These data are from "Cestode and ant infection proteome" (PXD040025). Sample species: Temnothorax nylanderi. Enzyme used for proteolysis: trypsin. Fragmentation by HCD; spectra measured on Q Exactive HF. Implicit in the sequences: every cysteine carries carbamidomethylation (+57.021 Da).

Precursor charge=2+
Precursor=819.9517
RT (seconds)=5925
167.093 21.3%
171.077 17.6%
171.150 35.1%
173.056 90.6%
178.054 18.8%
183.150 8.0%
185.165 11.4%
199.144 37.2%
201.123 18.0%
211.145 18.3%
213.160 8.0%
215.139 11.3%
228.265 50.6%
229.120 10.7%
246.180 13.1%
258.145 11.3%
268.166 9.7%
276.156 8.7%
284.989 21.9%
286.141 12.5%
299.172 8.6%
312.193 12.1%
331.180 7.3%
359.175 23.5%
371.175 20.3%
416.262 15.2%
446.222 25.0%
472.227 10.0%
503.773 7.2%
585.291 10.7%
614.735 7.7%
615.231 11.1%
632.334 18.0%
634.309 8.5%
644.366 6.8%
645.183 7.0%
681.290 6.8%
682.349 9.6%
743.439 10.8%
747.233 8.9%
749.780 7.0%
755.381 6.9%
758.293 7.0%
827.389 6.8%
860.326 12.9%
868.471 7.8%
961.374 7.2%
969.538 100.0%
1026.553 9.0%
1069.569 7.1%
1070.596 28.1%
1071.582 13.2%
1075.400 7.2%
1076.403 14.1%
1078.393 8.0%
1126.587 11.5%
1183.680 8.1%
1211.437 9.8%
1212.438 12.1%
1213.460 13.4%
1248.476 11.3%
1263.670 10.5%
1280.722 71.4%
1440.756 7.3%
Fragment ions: y3 = 416.262; y6 = 743.439; y8 = 969.538; y9 = 1070.596; y10 = 1183.680; y11 = 1280.722; y12 = 1440.756; b2 = 199.144; b3 = 359.175; a2 = 171.150; a3 = 331.180; int(PLT) = 312.193; int(CPL) = 371.175; int(CPLT) = 472.227
Putative IDs:
#1 VVCPLTPEVLDQLR (99%)
Formula: C72H123N19O22S
Monoisotopic mass: 1637.8811 Da
Error: +4.7 ppm
Share of listed intensity explained: 36%
Cleavages seen: 7 of 13
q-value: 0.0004